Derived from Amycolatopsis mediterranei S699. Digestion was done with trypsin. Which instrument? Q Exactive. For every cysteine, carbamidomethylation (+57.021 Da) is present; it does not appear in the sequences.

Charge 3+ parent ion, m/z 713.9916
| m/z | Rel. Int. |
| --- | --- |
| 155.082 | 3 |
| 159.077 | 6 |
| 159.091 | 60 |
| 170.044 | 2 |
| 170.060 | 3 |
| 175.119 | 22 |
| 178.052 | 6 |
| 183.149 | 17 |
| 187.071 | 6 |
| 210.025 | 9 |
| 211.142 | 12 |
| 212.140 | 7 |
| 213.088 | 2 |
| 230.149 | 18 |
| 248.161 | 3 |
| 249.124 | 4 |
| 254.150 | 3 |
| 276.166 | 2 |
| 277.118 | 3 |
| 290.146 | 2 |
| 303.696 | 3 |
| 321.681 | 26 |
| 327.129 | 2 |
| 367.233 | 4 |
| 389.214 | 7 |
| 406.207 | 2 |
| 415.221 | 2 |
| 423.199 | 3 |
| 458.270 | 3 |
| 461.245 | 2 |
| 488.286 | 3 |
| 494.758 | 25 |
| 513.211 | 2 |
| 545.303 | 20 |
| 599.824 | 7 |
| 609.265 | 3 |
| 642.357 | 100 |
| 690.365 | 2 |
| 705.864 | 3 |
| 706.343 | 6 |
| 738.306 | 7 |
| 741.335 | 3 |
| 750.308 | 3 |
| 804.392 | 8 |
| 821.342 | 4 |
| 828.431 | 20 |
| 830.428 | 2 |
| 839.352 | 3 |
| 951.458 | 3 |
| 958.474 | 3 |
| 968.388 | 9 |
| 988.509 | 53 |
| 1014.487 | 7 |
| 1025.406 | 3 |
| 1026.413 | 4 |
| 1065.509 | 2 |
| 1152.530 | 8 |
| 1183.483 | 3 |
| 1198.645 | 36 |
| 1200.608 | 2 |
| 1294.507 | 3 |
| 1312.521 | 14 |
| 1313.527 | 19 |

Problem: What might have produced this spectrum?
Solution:
1. GVEHGEETEGTGEWPGVVDR, secure

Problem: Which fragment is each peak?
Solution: 155.082 [int. PG], 159.077 [int. GT], 159.091 [immonium W], 175.119 [y1], 187.071 [int. GE], 254.150 [int. PGV], 290.146 [y2], 321.681 [y6²⁺], 389.214 [y3], 406.207 [y7-NH3²⁺], 423.199 [b4], 488.286 [y4], 513.211 [b10²⁺], 545.303 [y5], 609.265 [b6], 642.357 [y6], 738.306 [b7], 821.342 [b8-H2O], 828.431 [y7], 839.352 [b8], 968.388 [b9], 1014.487 [y9], 1025.406 [b10], 1026.413 [b10+i], 1183.483 [b12], 1294.507 [b13-H2O], 1312.521 [b13], 1313.527 [b13+i]
Further peaks fit a co-eluting peptide: FESNFNTQATNR (2+, m/z 714.83): 277.118 [b2], 461.245 [y4], 804.392 [y7], 951.458 [y8], 1065.509 [y9], 1152.530 [y10]